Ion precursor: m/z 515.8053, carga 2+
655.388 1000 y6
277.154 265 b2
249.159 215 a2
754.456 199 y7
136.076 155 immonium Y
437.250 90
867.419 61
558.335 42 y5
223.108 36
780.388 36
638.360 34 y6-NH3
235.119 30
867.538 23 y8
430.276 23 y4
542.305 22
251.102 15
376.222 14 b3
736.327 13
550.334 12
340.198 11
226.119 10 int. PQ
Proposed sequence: YLVPQARAL (prob. 99%)
Modified residues: none
Formula: C48H79N13O12
Matched intensity: 86%
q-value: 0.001
Source protein: Lon protease homolog, mitochondrial (LONP1, P36776)
Location: 673-681
Precursor neutral mass: 1029.596 Da
Apparently also in the isolation window: YSDDIPHAL [z=2] - b2 251.102, y3 340.198, y4 437.250, y5 550.334, y7 780.388, y8 867.419

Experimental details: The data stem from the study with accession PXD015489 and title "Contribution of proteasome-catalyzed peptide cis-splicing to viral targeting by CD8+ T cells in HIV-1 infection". Sample species: Homo sapiens. Sample details: strain: CD4.221 HLA-C*03:03 transfectant; material: B cell line cells; treatment: HIV-1 NL4-3 infection; extract: HLA class I-bound peptides (W6/32 immunoprecipitation). The peptides were not produced by a protease digestion step. MS used: Orbitrap Fusion Lumos.